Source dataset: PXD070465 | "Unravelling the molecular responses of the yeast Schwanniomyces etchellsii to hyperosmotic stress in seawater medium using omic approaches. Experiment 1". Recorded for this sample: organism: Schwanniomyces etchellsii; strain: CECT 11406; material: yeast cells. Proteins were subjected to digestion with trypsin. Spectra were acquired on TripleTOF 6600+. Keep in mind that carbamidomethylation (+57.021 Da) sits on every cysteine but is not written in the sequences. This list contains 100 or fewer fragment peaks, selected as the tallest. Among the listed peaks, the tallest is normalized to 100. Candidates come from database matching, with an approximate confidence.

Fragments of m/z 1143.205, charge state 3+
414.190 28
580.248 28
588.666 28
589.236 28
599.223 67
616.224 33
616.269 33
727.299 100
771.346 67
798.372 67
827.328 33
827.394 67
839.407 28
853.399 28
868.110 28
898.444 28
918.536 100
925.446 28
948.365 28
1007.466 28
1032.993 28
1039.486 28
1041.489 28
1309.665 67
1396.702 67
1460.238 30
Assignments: 580.25 -> b5-H2O | 727.30 -> b6 | 827.39 -> b15^2 | 918.54 -> y8 | 925.45 -> b8 | 1007.47 -> b18-H2O^2 | 1039.49 -> b9 | 1309.67 -> y11 | 1396.70 -> y12
Shortlist:
  HFEPSEVVNSEGNNLSYQSFDEPFTIAELK | possible, 60%
Observed mass: 3426.593 Da